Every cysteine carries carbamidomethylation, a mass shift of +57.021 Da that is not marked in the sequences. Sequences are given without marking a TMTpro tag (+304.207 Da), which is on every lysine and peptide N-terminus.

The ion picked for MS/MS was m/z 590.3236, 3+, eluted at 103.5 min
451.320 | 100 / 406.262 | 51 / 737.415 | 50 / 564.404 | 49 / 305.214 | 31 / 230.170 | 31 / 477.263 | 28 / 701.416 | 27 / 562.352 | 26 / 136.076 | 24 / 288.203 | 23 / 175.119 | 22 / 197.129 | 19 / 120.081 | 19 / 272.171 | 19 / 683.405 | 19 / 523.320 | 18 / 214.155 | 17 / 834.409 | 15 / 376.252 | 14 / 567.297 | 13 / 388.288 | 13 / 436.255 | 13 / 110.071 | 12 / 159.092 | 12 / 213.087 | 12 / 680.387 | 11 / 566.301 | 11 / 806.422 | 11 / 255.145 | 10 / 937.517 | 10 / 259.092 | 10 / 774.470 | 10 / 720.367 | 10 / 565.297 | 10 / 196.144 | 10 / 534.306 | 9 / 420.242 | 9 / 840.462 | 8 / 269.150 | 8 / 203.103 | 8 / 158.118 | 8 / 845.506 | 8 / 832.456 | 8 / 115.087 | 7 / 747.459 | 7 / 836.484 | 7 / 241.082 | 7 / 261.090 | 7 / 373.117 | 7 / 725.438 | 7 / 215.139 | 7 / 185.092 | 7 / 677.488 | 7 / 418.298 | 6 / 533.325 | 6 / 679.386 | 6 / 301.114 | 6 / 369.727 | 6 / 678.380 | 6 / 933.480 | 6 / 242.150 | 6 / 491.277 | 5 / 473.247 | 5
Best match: AFVDVVNGEYVPR
Chance of being right: 99%
Modified residues: only the fixed ones
Elemental formula: C75[13C]7H126N18[15N]2O23
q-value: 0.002
Protein match: Unconventional prefoldin RPB5 interactor 1 (URI1, O94763)
Residues: 394-406
Species: Homo sapiens
Residues the ladder does not order: V3-D4, G8-E9, Y10-V11
Fragment ions: 737.415 [b(4)]; 305.214 [tag ion]; 136.076 [Imm-Y]; 175.119 [y(1)]; 120.081 [Imm-F]; 272.171 [y(2)]; 523.320 [b(2)]; 834.409 [y(7)]; 376.252 [b(1)]; 255.145 [y(2)-NH3]; 720.367 [y(6)]; 534.306 [y(4)]; 836.484 [b(5)]; 301.114 [int. NGE]; 933.480 [y(8)]

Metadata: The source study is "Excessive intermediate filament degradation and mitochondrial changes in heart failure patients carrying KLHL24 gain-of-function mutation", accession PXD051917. Sample source (organism): Homo sapiens. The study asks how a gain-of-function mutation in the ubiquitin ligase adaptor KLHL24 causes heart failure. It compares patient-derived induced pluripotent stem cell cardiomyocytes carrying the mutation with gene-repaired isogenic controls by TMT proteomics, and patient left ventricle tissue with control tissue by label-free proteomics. The digest was prepared with trypsin. Data were collected with HCD fragmentation on Orbitrap Exploris 480.